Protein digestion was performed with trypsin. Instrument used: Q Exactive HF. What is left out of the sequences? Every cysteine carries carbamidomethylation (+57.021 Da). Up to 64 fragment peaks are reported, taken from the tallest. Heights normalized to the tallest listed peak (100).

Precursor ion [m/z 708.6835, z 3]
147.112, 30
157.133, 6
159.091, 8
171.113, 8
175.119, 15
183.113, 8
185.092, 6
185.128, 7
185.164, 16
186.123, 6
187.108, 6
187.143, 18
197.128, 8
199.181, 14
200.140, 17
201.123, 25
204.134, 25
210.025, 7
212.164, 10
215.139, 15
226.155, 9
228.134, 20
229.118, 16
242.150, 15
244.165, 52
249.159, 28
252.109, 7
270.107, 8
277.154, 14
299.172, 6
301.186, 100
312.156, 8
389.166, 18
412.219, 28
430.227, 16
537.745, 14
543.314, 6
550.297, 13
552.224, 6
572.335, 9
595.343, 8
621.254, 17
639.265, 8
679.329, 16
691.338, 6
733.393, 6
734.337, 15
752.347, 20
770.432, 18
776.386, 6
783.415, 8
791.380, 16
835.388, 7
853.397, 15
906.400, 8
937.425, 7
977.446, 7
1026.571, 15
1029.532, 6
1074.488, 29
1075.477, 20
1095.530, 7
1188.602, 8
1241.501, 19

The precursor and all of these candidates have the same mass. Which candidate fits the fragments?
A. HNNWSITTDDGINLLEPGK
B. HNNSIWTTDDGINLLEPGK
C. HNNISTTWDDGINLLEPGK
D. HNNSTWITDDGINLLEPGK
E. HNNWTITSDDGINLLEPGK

A, that is, HNNWSITTDDGINLLEPGK.

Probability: 0.99
Marked peaks: y3 at 301.186; y1 at 147.112; y4-H2O at 412.219; y2 at 204.134; b6 at 752.347; b11 at 1241.501; y7 at 770.432; b11^2+ at 621.254; b14^2+ at 791.380; y4 at 430.227; b7 at 853.397; b6-H2O at 734.337; immonium W at 159.091; b5 at 639.265; b2 at 252.109; b7-H2O at 835.388; b8-NH3 at 937.425; y2-NH3 at 187.108; y5 at 543.314; y2-H2O at 186.123; b4 at 552.224